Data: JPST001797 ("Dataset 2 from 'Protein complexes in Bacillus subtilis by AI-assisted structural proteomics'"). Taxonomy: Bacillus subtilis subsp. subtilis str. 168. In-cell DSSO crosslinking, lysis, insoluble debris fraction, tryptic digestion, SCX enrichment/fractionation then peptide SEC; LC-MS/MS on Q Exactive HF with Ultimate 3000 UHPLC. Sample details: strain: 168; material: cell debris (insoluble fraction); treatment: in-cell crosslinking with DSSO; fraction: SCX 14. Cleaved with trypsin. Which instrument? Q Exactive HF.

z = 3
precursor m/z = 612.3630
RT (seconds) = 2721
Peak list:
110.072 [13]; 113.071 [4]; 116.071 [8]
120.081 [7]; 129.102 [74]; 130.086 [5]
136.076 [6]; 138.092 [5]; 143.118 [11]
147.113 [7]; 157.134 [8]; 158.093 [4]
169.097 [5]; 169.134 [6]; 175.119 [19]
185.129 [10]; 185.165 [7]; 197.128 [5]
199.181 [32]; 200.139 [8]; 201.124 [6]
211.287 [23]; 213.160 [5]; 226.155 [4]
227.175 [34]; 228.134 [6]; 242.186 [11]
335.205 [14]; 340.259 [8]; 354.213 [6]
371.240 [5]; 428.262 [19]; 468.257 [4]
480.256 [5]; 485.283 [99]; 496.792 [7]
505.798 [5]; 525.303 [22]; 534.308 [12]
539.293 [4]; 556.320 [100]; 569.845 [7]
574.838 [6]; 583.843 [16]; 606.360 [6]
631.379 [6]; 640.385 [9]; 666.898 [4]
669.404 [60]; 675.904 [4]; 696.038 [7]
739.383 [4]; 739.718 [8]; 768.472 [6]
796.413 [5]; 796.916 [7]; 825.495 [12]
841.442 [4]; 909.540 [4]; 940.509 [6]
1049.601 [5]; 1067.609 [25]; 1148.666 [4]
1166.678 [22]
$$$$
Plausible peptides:
1. TALLVGGGVGVPPLQELSK 60%
2. none of these 40%
Measured neutral mass: 1834.067 Da
Identified fragments:
| m/z | ion |
|---|---|
| 129.102 | y1-H2O |
| 130.086 | y1-NH3 |
| 147.113 | y1 |
| 496.792 | y9-H2O 2+ |
| 505.798 | y9 2+ |
| 525.303 | y10-H2O 2+ |
| 534.308 | y10 2+ |
| 574.838 | y11-H2O 2+ |
| 583.843 | y11 2+ |
| 606.360 | precursor-H2O 3+ |
| 1049.601 | y10-H2O |
| 1067.609 | y10 |
| 1148.666 | y11-H2O |
| 1166.678 | y11 |